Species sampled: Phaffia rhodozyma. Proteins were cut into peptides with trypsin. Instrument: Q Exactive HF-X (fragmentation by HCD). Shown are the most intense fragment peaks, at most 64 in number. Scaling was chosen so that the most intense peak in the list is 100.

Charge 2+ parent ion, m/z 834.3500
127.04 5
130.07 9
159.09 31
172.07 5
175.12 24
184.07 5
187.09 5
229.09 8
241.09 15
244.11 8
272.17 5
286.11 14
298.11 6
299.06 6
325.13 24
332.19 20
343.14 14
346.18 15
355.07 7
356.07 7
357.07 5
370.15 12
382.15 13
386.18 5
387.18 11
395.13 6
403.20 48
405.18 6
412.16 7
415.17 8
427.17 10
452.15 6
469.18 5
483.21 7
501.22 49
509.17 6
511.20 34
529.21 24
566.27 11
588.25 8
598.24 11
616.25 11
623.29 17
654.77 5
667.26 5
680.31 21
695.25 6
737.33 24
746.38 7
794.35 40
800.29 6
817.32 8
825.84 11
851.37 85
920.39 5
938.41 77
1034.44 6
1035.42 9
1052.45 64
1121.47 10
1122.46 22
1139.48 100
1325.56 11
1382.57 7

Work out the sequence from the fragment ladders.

Charge 2+ and m/z 834.3500 put the neutral mass of the precursor at 1666.685 Da.

Beginning at water plus a proton (19.018), read the y ions from the C-terminus:
y1 175.12: +156.10 = R
y3 346.18: +171.06 = a gap that may be G + N (this step gives no order)
y4 403.20: +57.02 = G
y5 566.27: +163.07 = Y
y6 623.29: +57.02 = G
y7 680.31: +57.02 = G
y8 737.33: +57.02 = G
y9 794.35: +57.02 = G
y10 851.37: +57.02 = G
y11 938.41: +87.04 = S
y12 1052.45: +114.04 = N
y13 1139.48: +87.03 = S
y14 1325.56: +186.08 = W
y15 1382.57: +57.01 = G
From the last y ion up to MH+: 285.12 = an open gap

Take a proton (1.007) as the start and read the b series from the N-terminus:
b? 172.07: +171.06 = a gap that may be G + N (this step gives no order)
b? 229.09: +57.02 = G
b? 286.11: +57.02 = G
b? 343.14: +57.03 = G
b? 529.21: +186.07 = W
b? 616.25: +87.04 = S
b? 817.32: +201.07 = a gap that may be N + S (this step gives no order)

From these steps alone: <gap 171.06>GGGWSNSGGGGGYG<gap 171.06>R.

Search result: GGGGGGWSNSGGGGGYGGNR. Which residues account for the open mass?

GGG weighs 171.064, for the gap of 171.06.
GN weighs 171.064, for the gap of 171.06.
The peptide's calculated mass is 1666.683 Da.

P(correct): 99%
What each peak is: 159.09 (Imm-W) | 172.07 (b3) | 175.12 (y1) | 229.09 (b4) | 244.11 (int(GW)) | 286.11 (b5) | 325.13 (b6-H2O) | 343.14 (b6) | 346.18 (y3) | 386.18 (y4-NH3) | 403.20 (y4) | 501.22 (a7) | 511.20 (b7-H2O) | 529.21 (b7) | 566.27 (y5) | 588.25 (a8) | 598.24 (b8-H2O) | 616.25 (b8) | 623.29 (y6) | 654.77 (y14-NH3^2+) | 680.31 (y7) | 737.33 (y8) | 794.35 (y9) | 800.29 (b10-NH3) | 817.32 (b10) | 825.84 (precursor-NH3^2+) | 851.37 (y10) | 920.39 (y11-H2O) | 938.41 (y11) | 1034.44 (y12-H2O) | 1035.42 (y12-NH3) | 1052.45 (y12) | 1121.47 (y13-H2O) | 1122.46 (y13-NH3) | 1139.48 (y13) | 1325.56 (y14) | 1382.57 (y15)